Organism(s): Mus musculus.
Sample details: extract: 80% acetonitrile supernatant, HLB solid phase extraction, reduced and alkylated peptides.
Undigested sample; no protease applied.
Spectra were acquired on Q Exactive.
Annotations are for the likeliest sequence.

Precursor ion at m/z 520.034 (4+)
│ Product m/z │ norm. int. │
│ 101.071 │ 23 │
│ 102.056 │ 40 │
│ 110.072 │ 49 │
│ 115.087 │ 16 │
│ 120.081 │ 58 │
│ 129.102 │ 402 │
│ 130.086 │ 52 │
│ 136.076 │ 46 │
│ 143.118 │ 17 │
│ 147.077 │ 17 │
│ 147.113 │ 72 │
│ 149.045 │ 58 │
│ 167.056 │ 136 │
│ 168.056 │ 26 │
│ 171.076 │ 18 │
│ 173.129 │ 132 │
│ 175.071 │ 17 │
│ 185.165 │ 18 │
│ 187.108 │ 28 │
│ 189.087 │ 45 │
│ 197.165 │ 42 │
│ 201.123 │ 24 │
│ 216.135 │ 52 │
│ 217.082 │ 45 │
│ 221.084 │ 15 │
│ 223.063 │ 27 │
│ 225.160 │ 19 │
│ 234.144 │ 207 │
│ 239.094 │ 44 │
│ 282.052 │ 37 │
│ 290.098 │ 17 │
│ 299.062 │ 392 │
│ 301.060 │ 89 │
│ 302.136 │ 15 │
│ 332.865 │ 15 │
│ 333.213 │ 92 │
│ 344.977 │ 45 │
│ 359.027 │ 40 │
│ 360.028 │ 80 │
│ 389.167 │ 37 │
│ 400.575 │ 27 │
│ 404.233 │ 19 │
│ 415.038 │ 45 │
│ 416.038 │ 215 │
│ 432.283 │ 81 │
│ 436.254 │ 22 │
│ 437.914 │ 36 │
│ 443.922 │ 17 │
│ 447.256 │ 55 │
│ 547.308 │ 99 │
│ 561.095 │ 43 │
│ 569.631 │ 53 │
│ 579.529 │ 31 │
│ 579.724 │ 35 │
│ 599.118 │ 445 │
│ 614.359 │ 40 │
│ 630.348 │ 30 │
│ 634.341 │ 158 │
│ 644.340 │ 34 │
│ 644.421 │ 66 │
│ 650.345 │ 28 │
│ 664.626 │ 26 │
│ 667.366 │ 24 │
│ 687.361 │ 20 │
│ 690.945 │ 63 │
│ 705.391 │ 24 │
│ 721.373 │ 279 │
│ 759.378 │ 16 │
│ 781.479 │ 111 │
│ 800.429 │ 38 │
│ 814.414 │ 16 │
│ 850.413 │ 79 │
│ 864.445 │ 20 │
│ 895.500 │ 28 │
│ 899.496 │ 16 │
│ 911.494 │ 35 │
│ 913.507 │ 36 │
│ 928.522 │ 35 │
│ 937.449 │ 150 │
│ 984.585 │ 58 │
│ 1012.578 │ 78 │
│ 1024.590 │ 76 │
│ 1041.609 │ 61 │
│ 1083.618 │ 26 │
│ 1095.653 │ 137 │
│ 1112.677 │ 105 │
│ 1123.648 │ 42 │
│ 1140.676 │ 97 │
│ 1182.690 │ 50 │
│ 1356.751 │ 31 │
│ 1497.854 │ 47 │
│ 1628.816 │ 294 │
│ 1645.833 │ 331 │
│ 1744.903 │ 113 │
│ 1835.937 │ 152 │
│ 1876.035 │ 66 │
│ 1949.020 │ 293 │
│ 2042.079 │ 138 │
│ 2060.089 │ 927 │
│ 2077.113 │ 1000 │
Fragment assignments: [(147.113, "y1"), (234.144, "y2"), (333.213, "y3"), (432.283, "y4"), (547.308, "y5"), (634.341, "y6"), (721.373, "y7"), (850.413, "y8"), (937.449, "y9"), (569.631, "y16+++"), (1835.937, "y17"), (1949.020, "y18"), (650.345, "y18+++"), (800.429, "b7"), (928.522, "b8"), (1041.609, "b9"), (1140.676, "b10"), (614.359, "b11++"), (1356.751, "b12"), (1645.833, "b15"), (1744.903, "b16"), (644.340, "b18+++"), (129.102, "y1-H2O"), (130.086, "y1-NH3"), (216.135, "y2-H2O"), (630.348, "y12-H2O++"), (225.160, "b2-NH3"), (911.494, "b8-NH3"), (1123.648, "b10-NH3"), (1628.816, "b15-NH3"), (814.414, "b15-H2O++"), (864.445, "b16-NH3++"), (1112.677, "a10"), (2077.113, "p"), (290.098, "internal-SSD"), (302.136, "internal-SDV"), (389.167, "internal-SSDV"), (102.056, "E immonium")]
Likeliest peptide: KIETRDGKLVSESSDVVSK
Certainty: high
Mods: none
Formula: C87H153N25O33
Theoretical neutral mass: 2076.1063 Da
Backbone bonds with an ion: 15 of 18
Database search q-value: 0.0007
Protein match: Keratin, type II cytoskeletal 8 (Krt8, P11679)
Residues: 472-490
Taxon: Mus musculus
Measured neutral mass: 2076.107 Da
Residues the ladder does not order: T4-G7